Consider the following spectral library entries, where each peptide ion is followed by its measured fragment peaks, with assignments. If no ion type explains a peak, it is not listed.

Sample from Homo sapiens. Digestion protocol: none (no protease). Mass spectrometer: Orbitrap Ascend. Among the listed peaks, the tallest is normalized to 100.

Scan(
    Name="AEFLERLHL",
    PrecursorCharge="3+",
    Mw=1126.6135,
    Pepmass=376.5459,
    mzs=np.array([110.071,120.081,132.102,173.092,201.087,251.151,269.161,325.193,536.294,538.347,546.305,649.379,650.370,667.390,780.475,927.543,1038.573,1056.586]),
    intensities=np.array([37,74,5,54,14,9,24,5,6,14,20,14,9,98,100,59,27,11]),
    label=["imm. H","imm. F","y1","a2","b2","y2-H2O","y2","y5-H2O^2","int. ERLH","y4","int. FLER","y5-H2O","y5-NH3","y5","y6","y7","y8-H2O","y8"]
)
Certainty: almost certain